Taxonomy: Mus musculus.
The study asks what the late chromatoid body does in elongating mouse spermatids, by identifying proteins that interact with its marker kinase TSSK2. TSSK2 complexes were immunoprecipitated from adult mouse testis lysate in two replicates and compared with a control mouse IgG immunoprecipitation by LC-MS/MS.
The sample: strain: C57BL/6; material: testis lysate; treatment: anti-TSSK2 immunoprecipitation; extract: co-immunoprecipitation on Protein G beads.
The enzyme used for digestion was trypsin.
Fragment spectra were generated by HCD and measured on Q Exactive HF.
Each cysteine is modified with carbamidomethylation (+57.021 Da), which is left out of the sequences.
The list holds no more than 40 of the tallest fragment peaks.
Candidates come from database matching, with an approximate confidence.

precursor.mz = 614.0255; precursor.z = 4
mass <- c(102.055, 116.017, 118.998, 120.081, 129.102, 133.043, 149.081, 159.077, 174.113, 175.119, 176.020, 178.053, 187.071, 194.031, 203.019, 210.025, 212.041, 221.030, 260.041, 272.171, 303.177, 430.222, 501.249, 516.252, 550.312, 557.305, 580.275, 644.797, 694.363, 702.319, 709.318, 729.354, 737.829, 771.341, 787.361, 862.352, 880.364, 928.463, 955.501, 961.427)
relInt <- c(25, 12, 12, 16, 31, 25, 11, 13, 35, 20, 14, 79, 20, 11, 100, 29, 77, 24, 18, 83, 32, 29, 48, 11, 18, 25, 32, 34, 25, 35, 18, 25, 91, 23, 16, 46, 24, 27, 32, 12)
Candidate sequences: {"ETFREGCVGEEGQDSRSPEQR": "probable, 90%"}
Chemical formula: C97H153N33O40S
Calculated mass: 2452.0673 Da
Precursor error: +2.3 ppm
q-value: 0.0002
Assignments:
175.119,y1+
303.177,y2+
430.222,y7++
580.275,y10++
644.797,y11++
709.318,y12++
737.829,y13++
787.361,y14++
880.364,b7+
516.252,b4-H2O+
702.319,b6-H2O+
862.352,b7-H2O+
961.427,b8-H2O+
102.055,a1+
120.081,Imm-F
133.043,Imm-C(cam)